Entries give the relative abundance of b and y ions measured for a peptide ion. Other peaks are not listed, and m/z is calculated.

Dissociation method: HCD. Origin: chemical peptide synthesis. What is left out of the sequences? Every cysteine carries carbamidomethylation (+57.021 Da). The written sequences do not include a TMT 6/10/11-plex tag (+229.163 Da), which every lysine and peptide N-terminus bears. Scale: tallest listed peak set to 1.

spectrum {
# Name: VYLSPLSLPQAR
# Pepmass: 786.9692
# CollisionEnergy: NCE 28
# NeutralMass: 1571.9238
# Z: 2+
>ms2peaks
329.239 1.00 [b1]
881.520 0.68 [y8]
692.418 0.64 [b4]
605.386 0.62 [b3]
968.552 0.52 [y9]
1244.700 0.52 [y11]
492.302 0.48 [b2]
1081.636 0.29 [y10]
175.119 0.28 [y1]
1102.671 0.24 [b8]
471.267 0.23 [y4]
989.587 0.11 [b7]
671.383 0.10 [y6]
902.555 0.09 [b6]
584.352 0.06 [y5]
1398.819 0.06 [b11]
}

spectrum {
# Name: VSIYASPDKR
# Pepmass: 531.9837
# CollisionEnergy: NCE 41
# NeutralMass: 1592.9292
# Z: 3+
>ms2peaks
266.692 1.00 [y2^2+]
529.355 0.45 [b3]
416.271 0.35 [b2]
692.418 0.34 [b4]
175.119 0.29 [y1]
329.239 0.21 [b1]
532.377 0.21 [y2]
763.455 0.17 [b5]
633.356 0.14 [y9^2+]
1065.589 0.09 [y7]
850.487 0.08 [b6]
902.526 0.08 [y6]
1062.567 0.08 [b8]
744.457 0.06 [y4]
533.298 0.05 [y7^2+]
831.489 0.05 [y5]
1265.705 0.05 [y9]
372.732 0.04 [y4^2+]
710.416 0.04 [b9^2+]
589.840 0.03 [y8^2+]
451.766 0.02 [y6^2+]
647.404 0.01 [y3]
1178.673 0.01 [y8]
}

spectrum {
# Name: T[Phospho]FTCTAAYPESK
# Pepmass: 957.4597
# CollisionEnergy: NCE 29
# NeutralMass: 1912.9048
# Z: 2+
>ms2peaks
689.403 1.00 [y4]
411.184 0.34 [b1]
463.308 0.30 [y2]
852.466 0.26 [y5]
923.504 0.18 [y6]
376.276 0.14 [y1]
994.541 0.10 [y7]
1225.516 0.10 [b8]
1062.453 0.08 [b7]
1503.735 0.08 [y11]
1095.588 0.07 [y8]
1255.619 0.06 [y9]
1356.667 0.06 [y10]
558.253 0.05 [b2]
991.416 0.04 [b6]
592.350 0.02 [y3]
659.300 0.02 [b3]
819.331 0.02 [b4]
920.379 0.02 [b5]
1451.612 0.01 [b10]
}

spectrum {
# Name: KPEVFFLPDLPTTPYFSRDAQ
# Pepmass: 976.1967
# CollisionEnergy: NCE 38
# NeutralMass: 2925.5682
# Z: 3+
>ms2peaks
603.868 1.00 [b6^2+]
530.334 0.93 [b5^2+]
660.410 0.46 [b7^2+]
1282.606 0.37 [y11]
983.458 0.31 [y8]
456.800 0.29 [b4^2+]
587.428 0.29 [b1]
407.265 0.25 [b3^2+]
766.450 0.22 [b9^2+]
1206.729 0.16 [b6]
1059.660 0.13 [b5]
1395.690 0.12 [y12]
1319.813 0.09 [b7]
1607.770 0.09 [y14]
912.592 0.08 [b4]
813.523 0.07 [b3]
1084.506 0.07 [y9]
1185.553 0.06 [y10]
723.342 0.05 [y6]
576.274 0.04 [y5]
886.405 0.04 [y7]
147.076 0.03 [y1]
294.218 0.03 [b1^2+]
492.233 0.03 [y8^2+]
641.807 0.02 [y11^2+]
822.992 0.02 [b10^2+]
1510.717 0.02 [y13]
1531.892 0.02 [b9]
542.757 0.01 [y9^2+]
}

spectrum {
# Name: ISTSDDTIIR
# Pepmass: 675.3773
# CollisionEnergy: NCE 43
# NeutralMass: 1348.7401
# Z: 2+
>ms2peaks
175.119 1.00 [y1]
502.335 0.97 [y4]
848.420 0.72 [b6]
617.362 0.46 [y5]
343.254 0.40 [b1]
949.468 0.35 [b7]
733.393 0.30 [b5]
1007.500 0.22 [y9]
618.366 0.19 [b4]
430.286 0.18 [b2]
288.203 0.16 [y2]
531.334 0.14 [b3]
401.287 0.11 [y3]
1175.636 0.08 [b9]
1062.552 0.07 [b8]
819.421 0.06 [y7]
920.468 0.05 [y8]
732.389 0.04 [y6]
}

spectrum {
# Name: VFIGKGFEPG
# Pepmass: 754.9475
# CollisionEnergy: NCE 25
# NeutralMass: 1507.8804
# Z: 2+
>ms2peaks
668.905 1.00 [b8^2+]
329.239 0.17 [b1]
604.384 0.11 [b7^2+]
589.391 0.07 [b3]
1180.656 0.07 [y9]
173.092 0.06 [y2]
476.307 0.06 [b2]
502.339 0.06 [b5^2+]
920.504 0.06 [y7]
530.850 0.02 [b6^2+]
717.431 0.02 [b9^2+]
1033.588 0.02 [y8]
302.135 0.01 [y3]
646.413 0.01 [b4]
863.482 0.01 [y6]
1336.803 0.01 [b8]
}

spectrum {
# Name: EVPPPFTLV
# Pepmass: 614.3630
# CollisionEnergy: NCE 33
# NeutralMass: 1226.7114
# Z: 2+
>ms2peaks
458.281 1.00 [b2]
555.334 0.30 [b3]
231.170 0.19 [y2]
896.508 0.19 [b6]
997.556 0.16 [b7]
359.213 0.07 [b1]
652.387 0.06 [b4]
332.218 0.03 [y3]
770.445 0.03 [y7]
673.392 0.02 [y6]
118.086 0.01 [y1]
869.513 0.01 [y8]
}

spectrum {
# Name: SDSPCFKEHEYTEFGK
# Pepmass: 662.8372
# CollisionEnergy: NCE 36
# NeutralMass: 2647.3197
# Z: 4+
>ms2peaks
705.360 1.00 [b8^2+]
433.297 0.87 [y2]
580.366 0.78 [y3]
559.277 0.62 [b10^3+]
810.456 0.53 [y5]
709.408 0.46 [y4]
640.839 0.45 [b7^2+]
516.262 0.40 [b9^3+]
519.261 0.34 [b3]
432.229 0.31 [b2]
973.519 0.30 [y6]
773.890 0.22 [b9^2+]
376.276 0.21 [y1]
613.631 0.20 [b11^3+]
838.411 0.15 [b10^2+]
776.345 0.14 [b5]
1102.562 0.08 [y7]
690.328 0.07 [b13^3+]
647.314 0.04 [b12^3+]
863.464 0.04 [y10^2+]
290.686 0.03 [y3^2+]
620.314 0.03 [y8^2+]
923.413 0.03 [b6]
317.202 0.02 [b1]
739.351 0.02 [b14^3+]
919.943 0.02 [b11^2+]
1034.988 0.02 [b13^2+]
936.998 0.01 [y11^2+]
1239.621 0.01 [y8]
}

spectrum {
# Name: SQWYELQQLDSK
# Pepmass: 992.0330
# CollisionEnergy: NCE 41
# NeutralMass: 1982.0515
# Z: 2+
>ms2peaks
463.308 1.00 [y2]
445.261 0.74 [b2]
923.446 0.68 [b5]
631.340 0.48 [b3]
317.202 0.39 [b1]
794.403 0.39 [b4]
376.276 0.33 [y1]
578.335 0.24 [y3]
1036.530 0.24 [b6]
1164.589 0.20 [b7]
691.419 0.17 [y4]
819.477 0.14 [y5]
947.536 0.10 [y6]
1060.620 0.10 [y7]
1189.663 0.04 [y8]
1292.647 0.04 [b8]
1352.726 0.03 [y9]
1520.758 0.03 [b10]
}

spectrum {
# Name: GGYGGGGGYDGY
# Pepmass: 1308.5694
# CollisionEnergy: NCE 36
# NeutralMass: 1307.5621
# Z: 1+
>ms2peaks
344.213 1.00 [b2]
1070.474 0.89 [b10]
507.276 0.88 [b3]
564.298 0.79 [b4]
621.319 0.72 [b5]
735.362 0.66 [b7]
792.384 0.66 [b8]
678.341 0.62 [b6]
287.192 0.56 [b1]
955.447 0.23 [b9]
1127.495 0.09 [b11]
182.081 0.05 [y1]
239.103 0.03 [y2]
354.130 0.02 [y3]
}

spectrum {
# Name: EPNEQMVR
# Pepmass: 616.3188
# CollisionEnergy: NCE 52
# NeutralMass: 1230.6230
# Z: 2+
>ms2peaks
175.119 1.00 [y1]
359.213 0.99 [b1]
570.308 0.42 [b3]
699.351 0.31 [b4]
873.425 0.21 [y7]
533.286 0.18 [y4]
827.410 0.15 [b5]
456.266 0.12 [b2]
405.228 0.10 [y3]
274.187 0.09 [y2]
776.372 0.06 [y6]
662.329 0.04 [y5]
}

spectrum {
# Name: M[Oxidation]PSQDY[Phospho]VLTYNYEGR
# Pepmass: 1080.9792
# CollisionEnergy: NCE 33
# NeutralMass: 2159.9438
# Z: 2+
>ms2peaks
377.206 1.00 [b1]
232.140 0.39 [y2]
1784.753 0.34 [y14]
902.400 0.22 [y7]
1357.582 0.21 [y10]
638.289 0.18 [y5]
801.353 0.18 [y6]
1015.484 0.16 [y8]
892.880 0.14 [y14^2+]
804.376 0.13 [b5]
175.119 0.12 [y1]
524.246 0.11 [y4]
361.183 0.09 [y3]
1114.553 0.06 [y9]
1259.558 0.06 [b8]
1472.609 0.06 [y11]
561.290 0.05 [b3]
1146.474 0.05 [b7]
689.349 0.04 [b4]
1047.406 0.03 [b6]
474.258 0.02 [b2]
}

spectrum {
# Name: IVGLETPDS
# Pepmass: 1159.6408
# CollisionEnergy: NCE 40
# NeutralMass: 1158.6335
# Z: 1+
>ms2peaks
343.254 1.00 [b1]
499.344 0.73 [b3]
442.323 0.39 [b2]
612.428 0.23 [b4]
741.471 0.13 [b5]
318.130 0.09 [y3]
221.077 0.02 [y2]
419.177 0.01 [y4]
}